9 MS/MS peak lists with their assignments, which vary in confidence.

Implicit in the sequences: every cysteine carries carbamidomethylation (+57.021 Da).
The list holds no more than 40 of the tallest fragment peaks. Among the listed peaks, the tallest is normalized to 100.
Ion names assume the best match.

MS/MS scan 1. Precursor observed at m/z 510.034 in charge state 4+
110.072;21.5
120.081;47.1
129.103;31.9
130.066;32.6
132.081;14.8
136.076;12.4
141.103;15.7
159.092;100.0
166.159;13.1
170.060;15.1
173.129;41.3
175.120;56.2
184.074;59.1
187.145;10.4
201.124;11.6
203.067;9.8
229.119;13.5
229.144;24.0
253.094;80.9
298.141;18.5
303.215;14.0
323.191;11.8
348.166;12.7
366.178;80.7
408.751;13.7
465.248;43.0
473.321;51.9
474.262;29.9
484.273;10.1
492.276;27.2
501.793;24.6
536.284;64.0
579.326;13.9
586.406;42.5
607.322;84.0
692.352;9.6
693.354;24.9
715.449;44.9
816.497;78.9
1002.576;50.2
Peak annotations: y1 175.120; y2 303.215; y4 473.321; y5 586.406; y6 715.449; y7 816.497; y7++ 408.751; y8 1002.576; y8++ 501.793; b2 253.094; b3 366.178; b4 465.248; b5 536.284; b6 607.322; b3-H2O 348.166; a6 579.326; int SI-CO 173.129; int SI 201.124; int DS 203.067; int LD 229.119; immonium H 110.072; immonium W 159.092
Proposed peptide: DHLVAALDSIWTELGIKR
Reliability: 0.99
Competing matches: -
Elemental formula: C92H149N25O27
Calculated monoisotopic mass: 2036.1055 Da
Neutral mass: 2036.107 Da

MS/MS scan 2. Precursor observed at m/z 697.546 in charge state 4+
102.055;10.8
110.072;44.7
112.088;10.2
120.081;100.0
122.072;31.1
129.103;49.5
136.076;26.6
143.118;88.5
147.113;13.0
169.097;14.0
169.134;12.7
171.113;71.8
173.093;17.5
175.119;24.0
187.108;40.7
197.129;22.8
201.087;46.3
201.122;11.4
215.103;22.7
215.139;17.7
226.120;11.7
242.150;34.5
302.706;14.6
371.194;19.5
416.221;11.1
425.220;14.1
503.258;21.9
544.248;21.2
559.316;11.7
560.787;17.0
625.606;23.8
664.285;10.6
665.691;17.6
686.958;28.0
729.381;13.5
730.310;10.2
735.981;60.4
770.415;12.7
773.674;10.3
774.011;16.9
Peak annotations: y1 175.119; y4 416.221; y8++ 425.220; y10++ 560.787; y14+++ 544.248; y16+++ 625.606; b2 171.113; b3 242.150; b4 371.194; a2 143.118; int AE-CO 173.093; int AE 201.087; immonium E 102.055; immonium H 110.072; immonium R-NH3 112.088; immonium F 120.081; immonium Y 136.076
Proposed peptide: GLAEIFS[Phospho]DEDEEHDDRGYGRPSGR
Reliability: 0.90
Competing matches: -
Elemental formula: C112H168N35O47P
Calculated monoisotopic mass: 2786.1569 Da
Neutral mass: 2786.155 Da

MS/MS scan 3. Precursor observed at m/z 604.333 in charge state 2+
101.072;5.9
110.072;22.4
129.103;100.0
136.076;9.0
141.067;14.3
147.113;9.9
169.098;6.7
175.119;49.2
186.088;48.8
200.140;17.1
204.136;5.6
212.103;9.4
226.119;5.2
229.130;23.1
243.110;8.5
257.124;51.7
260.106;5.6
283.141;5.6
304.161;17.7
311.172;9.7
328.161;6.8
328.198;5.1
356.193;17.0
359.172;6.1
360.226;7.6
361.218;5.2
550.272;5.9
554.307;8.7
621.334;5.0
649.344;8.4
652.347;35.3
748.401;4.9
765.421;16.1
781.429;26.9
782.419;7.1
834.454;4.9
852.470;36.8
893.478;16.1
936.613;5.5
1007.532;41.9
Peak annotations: y1 147.113; y2 204.136; y4 360.226; y6 554.307; y9 781.429; y10 852.470; b3 186.088; b4 257.124; b5 356.193; y1-H2O 129.103; a4 229.130; a5 328.198; immonium H 110.072
Proposed peptide: GGAAVAGAVGHGVGK
Reliability: 0.99
Competing matches: -
Elemental formula: C51H86N18O16
Calculated monoisotopic mass: 1206.6469 Da
Neutral mass: 1206.651 Da

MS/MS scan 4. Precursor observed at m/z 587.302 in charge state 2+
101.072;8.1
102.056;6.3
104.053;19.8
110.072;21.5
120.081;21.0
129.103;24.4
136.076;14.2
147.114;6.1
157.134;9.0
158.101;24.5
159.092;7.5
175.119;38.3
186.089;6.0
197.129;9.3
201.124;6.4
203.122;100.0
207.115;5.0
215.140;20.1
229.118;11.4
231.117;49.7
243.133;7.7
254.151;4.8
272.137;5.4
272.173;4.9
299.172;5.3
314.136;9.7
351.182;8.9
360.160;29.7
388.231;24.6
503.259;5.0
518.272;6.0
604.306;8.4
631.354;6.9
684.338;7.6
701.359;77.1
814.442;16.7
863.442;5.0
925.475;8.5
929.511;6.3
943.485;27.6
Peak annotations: y1 175.119; y3 388.231; y4 503.259; y5 604.306; y6 701.359; y6++ 351.182; y7 814.442; y8 943.485; b2 231.117; b3 360.160; y2-NH3 272.137; y6-NH3 684.338; y8-H2O 925.475; a2 203.122; int VE-CO 201.124; int EL-CO 215.140; int VE 229.118; int EL 243.133; int PTD 314.136; immonium E 102.056; immonium M 104.053
Proposed peptide: MVELPTDVNR
Reliability: 0.99
Competing matches: -
Elemental formula: C49H84N14O17S
Calculated monoisotopic mass: 1172.5860 Da
Neutral mass: 1172.589 Da

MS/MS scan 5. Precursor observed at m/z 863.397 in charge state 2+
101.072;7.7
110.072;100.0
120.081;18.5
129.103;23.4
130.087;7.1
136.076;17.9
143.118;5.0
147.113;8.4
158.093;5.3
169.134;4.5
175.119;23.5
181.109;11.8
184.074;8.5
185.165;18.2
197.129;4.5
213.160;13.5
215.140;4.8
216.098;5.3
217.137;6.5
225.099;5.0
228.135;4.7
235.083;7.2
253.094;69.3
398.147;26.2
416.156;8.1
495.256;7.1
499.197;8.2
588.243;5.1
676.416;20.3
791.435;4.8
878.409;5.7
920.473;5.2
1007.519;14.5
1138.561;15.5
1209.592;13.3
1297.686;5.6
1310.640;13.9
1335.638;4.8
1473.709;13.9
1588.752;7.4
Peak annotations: y1 175.119; y6 676.416; y7 791.435; y8 920.473; y9 1007.519; y10 1138.561; y11 1209.592; y12 1310.640; y13 1473.709; y14 1588.752; b2 253.094; b3 416.156; b5 588.243; y1-NH3 158.093; y9-H2O++ 495.256; b2-H2O 235.083; b3-H2O 398.147; b4-H2O 499.197; a2 225.099; immonium H 110.072; immonium F 120.081; immonium Y 136.076
Proposed peptide: HDYTAMSEDVAAFIR
Reliability: 0.99
Competing matches: -
Elemental formula: C75H112N20O25S
Calculated monoisotopic mass: 1724.7828 Da
Neutral mass: 1724.779 Da

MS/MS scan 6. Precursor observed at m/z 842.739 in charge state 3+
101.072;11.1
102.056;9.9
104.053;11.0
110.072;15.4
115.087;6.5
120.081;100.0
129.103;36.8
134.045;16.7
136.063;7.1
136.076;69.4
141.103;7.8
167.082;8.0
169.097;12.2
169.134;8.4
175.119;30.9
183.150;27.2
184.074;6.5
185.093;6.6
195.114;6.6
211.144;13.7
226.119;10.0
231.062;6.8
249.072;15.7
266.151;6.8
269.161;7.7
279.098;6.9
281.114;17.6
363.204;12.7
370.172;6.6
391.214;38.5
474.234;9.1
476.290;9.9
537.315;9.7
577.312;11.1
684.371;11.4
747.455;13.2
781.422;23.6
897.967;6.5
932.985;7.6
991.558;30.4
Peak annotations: y1 175.119; y4 474.234; y6 684.371; y7 781.422; y7++ 391.214; y9 991.558; b2-H3PO4 184.074; b4-H3PO4 370.172; int PPA 266.151; int PPPA 363.204; int PPPAI 476.290; immonium Q 101.072
Proposed peptide: S[Phospho]NSVQSLPS[Phospho]PPPAIPLPPLPSDR
Reliability: 0.50
Competing matches: S[Phospho]NSVQS[Phospho]LPSPPPAIPLPPLPSDR (prob. 0.15); SNSVQS[Phospho]LPS[Phospho]PPPAIPLPPLPSDR (prob. 0.10); SNS[Phospho]VQSLPS[Phospho]PPPAIPLPPLPSDR (prob. 0.10)
Neutral mass: 2525.195 Da

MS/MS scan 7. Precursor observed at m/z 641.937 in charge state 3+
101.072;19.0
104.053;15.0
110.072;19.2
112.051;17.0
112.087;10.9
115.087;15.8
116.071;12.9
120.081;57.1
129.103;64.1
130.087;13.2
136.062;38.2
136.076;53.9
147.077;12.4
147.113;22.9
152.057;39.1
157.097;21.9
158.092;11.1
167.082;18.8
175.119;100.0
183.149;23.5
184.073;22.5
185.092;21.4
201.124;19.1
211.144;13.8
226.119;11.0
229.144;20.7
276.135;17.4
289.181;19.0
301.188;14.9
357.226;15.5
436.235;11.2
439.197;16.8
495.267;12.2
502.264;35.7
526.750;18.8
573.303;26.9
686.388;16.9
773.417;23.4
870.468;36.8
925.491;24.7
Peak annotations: y1 175.119; y4 502.264; y5 573.303; y6 686.388; y7 773.417; y8 870.468; y1-NH3 158.092; immonium M 104.053; immonium R-NH3 112.087
Proposed peptide: TMS[Phospho]MAST[Phospho]IAPSIAPTER
Reliability: 0.20
Competing matches: TMS[Phospho]MAS[Phospho]TIAPSIAPTER (prob. 0.20); TMSMAS[Phospho]T[Phospho]IAPSIAPTER (prob. 0.20); T[Phospho]MSMAST[Phospho]IAPSIAPTER (prob. 0.10)
Neutral mass: 1922.789 Da

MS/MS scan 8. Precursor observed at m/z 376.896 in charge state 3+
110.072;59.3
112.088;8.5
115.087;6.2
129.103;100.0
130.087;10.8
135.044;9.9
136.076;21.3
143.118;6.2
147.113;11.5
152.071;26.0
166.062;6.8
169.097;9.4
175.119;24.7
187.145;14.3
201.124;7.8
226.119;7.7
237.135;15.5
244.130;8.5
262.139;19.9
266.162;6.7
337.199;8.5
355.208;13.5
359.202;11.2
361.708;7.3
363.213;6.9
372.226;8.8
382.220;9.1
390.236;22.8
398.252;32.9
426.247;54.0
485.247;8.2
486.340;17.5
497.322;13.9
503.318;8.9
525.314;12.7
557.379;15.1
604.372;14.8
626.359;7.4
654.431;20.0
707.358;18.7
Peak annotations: y1 147.113; y2 262.139; y3 390.236; y4 503.318; y5 604.372; b3 355.208; b4 426.247; b5 525.314; b6 626.359; y1-H2O 129.103; y1-NH3 130.087; y2-H2O 244.130; y3-H2O 372.226; b2-NH3 237.135; b3-H2O 337.199; b7-NH3++ 361.708; a4 398.252; a5 497.322; immonium R-NH3 112.088
Proposed peptide: RPTAVTIKDK
Reliability: 0.99
Competing matches: -
Elemental formula: C49H89N15O15
Calculated monoisotopic mass: 1127.6663 Da
Neutral mass: 1127.666 Da

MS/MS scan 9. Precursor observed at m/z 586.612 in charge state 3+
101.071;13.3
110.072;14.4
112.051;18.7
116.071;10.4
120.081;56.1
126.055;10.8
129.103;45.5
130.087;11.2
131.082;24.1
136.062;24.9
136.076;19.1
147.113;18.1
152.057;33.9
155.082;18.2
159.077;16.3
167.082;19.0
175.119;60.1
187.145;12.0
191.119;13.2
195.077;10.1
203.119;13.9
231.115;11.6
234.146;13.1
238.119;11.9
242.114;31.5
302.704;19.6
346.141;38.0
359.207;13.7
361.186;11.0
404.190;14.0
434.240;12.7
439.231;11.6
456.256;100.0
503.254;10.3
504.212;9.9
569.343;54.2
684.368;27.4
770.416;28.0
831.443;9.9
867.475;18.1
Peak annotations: y1 175.119; y4 404.190; y5 503.254; y8 770.416; y9 867.475; y9++ 434.240
Proposed peptide: GSLTNS[Phospho]PGPPPGLVGGDR
Reliability: 0.70
Competing matches: GSLT[Phospho]NSPGPPPGLVGGDR (prob. 0.10); GS[Phospho]LTNSPGPPPGLVGGDR (prob. 0.10)
Neutral mass: 1756.814 Da

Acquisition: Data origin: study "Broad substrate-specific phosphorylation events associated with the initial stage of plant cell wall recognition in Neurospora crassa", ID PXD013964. Taxon: Neurospora crassa. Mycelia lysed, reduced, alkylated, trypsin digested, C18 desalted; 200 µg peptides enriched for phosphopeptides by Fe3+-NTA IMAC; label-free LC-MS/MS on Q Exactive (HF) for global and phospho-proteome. The peptides come from proteins digested with trypsin.